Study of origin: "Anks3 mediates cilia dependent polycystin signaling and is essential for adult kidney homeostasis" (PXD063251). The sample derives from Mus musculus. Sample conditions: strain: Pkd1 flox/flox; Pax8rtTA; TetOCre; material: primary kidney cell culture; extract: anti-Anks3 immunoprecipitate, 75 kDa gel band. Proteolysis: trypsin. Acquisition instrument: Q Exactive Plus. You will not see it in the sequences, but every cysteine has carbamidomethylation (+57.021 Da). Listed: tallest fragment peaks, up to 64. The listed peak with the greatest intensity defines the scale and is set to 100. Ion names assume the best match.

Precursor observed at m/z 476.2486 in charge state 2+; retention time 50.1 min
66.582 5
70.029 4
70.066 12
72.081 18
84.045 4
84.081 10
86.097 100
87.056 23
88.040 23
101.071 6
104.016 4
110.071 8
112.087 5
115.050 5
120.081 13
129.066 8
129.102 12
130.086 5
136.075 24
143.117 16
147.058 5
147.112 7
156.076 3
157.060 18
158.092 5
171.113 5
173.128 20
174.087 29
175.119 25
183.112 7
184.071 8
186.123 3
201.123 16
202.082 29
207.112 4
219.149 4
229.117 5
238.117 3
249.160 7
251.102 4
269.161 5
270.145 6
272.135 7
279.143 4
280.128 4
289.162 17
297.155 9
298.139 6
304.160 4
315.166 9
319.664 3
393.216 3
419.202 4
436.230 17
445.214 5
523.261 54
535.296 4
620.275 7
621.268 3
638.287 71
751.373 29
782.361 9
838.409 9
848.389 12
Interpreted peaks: imm. L/I 86.097, y4 523.261, y6 751.373, y1 175.119, imm. N 87.056, imm. D 88.040, a2 173.128, y3 436.230, y2 289.162, b2 201.123, imm. F 120.081, b2-H2O 183.112, y2-NH3 272.135, b3-H2O 298.139, y1-NH3 158.092, imm. R-NH3 112.087, y3-NH3 419.202
Peptide: SLDLSFNR
P(correct): 75%
Other candidates: SLLDSFNR, probability 20%
The order of two neighbouring residues is in doubt.